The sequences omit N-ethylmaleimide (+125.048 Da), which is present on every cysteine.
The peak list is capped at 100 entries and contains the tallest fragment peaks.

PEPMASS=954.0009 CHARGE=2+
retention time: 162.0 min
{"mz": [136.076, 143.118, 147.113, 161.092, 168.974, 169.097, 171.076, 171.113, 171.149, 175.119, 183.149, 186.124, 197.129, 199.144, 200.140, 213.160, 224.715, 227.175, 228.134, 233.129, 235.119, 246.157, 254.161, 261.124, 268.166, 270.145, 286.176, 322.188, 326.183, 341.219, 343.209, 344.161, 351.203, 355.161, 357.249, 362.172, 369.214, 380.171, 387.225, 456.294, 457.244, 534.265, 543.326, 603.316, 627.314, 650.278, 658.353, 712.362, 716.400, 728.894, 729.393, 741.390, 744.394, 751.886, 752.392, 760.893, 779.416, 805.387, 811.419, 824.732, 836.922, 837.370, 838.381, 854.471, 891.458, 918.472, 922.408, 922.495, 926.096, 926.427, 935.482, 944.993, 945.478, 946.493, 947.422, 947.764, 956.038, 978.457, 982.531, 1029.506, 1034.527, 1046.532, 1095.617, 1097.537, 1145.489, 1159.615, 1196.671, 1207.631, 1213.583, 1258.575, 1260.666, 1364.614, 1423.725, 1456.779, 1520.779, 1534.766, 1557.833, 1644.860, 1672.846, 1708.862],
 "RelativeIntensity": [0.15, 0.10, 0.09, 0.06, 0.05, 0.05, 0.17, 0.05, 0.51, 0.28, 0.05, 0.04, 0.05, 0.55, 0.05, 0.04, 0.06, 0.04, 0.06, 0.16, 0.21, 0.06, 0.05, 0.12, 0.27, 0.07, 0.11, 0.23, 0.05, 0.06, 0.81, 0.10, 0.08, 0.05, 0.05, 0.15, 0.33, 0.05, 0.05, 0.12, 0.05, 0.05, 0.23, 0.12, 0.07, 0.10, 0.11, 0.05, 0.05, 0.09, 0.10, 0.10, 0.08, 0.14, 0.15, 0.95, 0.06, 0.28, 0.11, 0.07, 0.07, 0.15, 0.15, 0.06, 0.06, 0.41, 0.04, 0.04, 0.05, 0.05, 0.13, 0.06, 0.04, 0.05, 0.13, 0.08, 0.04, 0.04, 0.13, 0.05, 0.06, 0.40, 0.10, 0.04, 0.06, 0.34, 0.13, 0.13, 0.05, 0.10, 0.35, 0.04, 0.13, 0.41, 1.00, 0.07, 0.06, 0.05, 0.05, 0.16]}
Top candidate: VVSTPYTLQLM[+15.9949]DSLPAR (confidence 99%)
Chemical formula: C84H139N21O27S
Calculated mass: 1905.9870 Da
Mass error: +0.1 ppm
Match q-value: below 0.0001
Organism: Drosophila melanogaster
Measured neutral mass: 1905.987 Da
Matched peaks: 136.076: immonium Y, 169.097: internal PA, 171.149: a2, 175.119: y1, 199.144: b2, 233.129: internal PY-CO, 246.157: y2, 261.124: internal PY, 268.166: b3-H2O, 286.176: b3, 326.183: y3-NH3, 343.209: y3, 344.161: internal TPY-H2O, 362.172: internal TPY, 369.214: b4-H2O, 387.225: b4, 456.294: y4, 543.326: y5, 603.316: internal PYTLQ, 658.353: y6, 712.362: y12^2+, 716.400: internal PYTLQL, 728.894: y13-CH4SO^2+, 729.393: y13-CH4SO^2+ M+1, 741.390: y7-CH4SO, 751.886: y13-H2O^2+, 752.392: y13-H2O^2+ M+1, 760.893: y13^2+, 779.416: y14-CH4SO^2+, 805.387: y7, 811.419: y14^2+, 854.471: y8-CH4SO, 918.472: y8, 944.993: p-H2O^2+, 982.531: y9-CH4SO, 1029.506: y9-NH3, 1046.532: y9, 1095.617: y10-CH4SO, 1159.615: y10, 1196.671: y11-CH4SO, 1260.666: y11, 1423.725: y12, 1456.779: y13-CH4SO, 1520.779: y13, 1557.833: y14-CH4SO, 1644.860: y15-CH4SO, 1708.862: y15

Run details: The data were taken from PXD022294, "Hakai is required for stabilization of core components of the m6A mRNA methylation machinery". Organism: Drosophila melanogaster. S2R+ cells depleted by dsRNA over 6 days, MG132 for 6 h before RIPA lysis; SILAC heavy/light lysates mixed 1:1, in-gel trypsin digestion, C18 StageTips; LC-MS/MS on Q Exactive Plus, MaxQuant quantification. The proteins had been digested by trypsin. Fragmentation by HCD; spectra measured on Q Exactive Plus.